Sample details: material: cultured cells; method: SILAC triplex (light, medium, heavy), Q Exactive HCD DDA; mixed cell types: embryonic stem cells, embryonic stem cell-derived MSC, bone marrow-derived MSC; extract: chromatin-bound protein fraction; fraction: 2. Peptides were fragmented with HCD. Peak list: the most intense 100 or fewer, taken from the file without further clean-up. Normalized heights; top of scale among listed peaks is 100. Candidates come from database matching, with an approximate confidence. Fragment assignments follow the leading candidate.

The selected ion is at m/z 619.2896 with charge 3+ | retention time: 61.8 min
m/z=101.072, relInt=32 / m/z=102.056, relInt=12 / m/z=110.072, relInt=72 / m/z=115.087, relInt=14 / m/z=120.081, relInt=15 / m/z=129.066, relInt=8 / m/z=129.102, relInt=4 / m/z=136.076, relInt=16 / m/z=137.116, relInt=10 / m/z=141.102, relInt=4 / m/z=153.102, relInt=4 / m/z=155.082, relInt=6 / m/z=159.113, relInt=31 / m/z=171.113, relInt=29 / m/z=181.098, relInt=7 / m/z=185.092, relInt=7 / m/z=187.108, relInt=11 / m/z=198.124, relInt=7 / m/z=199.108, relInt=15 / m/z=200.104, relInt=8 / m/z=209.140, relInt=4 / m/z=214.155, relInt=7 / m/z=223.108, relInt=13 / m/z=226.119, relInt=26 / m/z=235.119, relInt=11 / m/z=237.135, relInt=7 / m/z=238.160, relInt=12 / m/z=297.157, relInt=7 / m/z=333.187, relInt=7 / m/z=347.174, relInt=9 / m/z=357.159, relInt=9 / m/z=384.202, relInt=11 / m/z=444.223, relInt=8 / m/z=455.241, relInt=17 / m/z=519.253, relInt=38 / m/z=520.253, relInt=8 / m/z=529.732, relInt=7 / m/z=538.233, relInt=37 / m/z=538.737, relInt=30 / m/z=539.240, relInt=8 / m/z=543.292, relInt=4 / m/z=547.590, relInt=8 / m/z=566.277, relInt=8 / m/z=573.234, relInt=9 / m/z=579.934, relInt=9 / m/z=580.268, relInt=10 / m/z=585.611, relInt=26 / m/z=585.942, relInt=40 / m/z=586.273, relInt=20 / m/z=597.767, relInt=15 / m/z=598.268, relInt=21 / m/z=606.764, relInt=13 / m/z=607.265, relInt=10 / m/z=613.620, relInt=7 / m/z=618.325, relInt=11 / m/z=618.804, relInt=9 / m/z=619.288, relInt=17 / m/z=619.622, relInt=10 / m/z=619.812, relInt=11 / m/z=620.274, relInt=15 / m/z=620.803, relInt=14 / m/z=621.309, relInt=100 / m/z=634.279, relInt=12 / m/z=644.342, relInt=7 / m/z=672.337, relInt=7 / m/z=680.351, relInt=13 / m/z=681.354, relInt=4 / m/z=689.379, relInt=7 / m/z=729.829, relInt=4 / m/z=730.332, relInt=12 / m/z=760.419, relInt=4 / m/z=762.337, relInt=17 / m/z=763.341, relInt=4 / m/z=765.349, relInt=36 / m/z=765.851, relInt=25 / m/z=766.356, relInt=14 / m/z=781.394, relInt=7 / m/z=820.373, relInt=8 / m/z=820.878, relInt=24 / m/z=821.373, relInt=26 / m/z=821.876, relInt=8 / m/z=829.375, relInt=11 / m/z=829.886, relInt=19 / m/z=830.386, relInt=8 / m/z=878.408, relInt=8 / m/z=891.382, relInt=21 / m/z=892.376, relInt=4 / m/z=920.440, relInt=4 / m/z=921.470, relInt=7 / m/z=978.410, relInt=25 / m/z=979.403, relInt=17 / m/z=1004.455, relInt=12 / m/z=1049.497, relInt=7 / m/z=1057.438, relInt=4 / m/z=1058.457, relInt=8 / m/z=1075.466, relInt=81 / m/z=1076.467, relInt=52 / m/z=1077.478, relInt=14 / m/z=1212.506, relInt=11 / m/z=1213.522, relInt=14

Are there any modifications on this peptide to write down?
Negative.

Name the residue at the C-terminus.
That is threonine (T).

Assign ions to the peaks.
333.19 is y3 +RGT; 519.25 is y5 +GE; 634.28 is y6 +D; 762.34 is y7 +Q; 891.38 is y8 +E; 978.41 is y9 +S; 1075.47 is y10 +P; 538.23 is y10 2+; 1212.51 is y11 +H; 606.76 is y11 2+; 729.83 is y13 2+ +FV; 765.35 is y14 2+ +A; 829.38 is y15 2+ +Q; 585.61 is y16 3+ +P; 199.11 is b2 +TP; 644.34 is b6; 781.39 is b7 +H; 102.06 is y1-H2O; 444.22 is y4-H2O; 223.11 is y4-NH3 2+; 1057.44 is y10-H2O; 1058.46 is y10-NH3; 529.73 is y10-NH3 2+; 597.77 is y11-H2O 2+; 820.37 is y15-H2O 2+; 820.88 is y15-NH3 2+; 181.10 is b2-H2O; 171.11 is a2; 613.62 is p-NH3 3+; 619.29 is p 3+; 185.09 is int. PS; 198.12 is int. PQ-CO; 200.10 is int. QA; 209.14 is int. VH-CO; 226.12 is int. PQ; 235.12 is int. HP; 237.14 is int. VH; 297.16 is int. PQA; 384.20 is int. FVH; 455.24 is int. AFVH; 543.29 is int. PQAFV; 680.35 is int. PQAFVH; 101.07 is imm Q; 110.07 is imm H; 120.08 is imm F; 520.25 is y5 iso1; 538.74 is y10 2+ iso1; 539.24 is y10 2+ iso2; 585.94 is y16 3+ iso1; 586.27 is y16 3+ iso2; 598.27 is y11-H2O 2+ iso1; 607.27 is y11 2+ iso1; 619.62 is p 3+ iso1; 681.35 is int. PQAFVH iso1; 763.34 is y7 iso1; 765.85 is y14 2+ iso1; 766.36 is y14 2+ iso2; 821.37 is y15-NH3 2+ iso1; 821.88 is y15-NH3 2+ iso2; 1076.47 is y10 iso1; 1077.48 is y10 iso2

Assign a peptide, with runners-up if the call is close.
TPQAFVHPSEQDGERGT (0.99)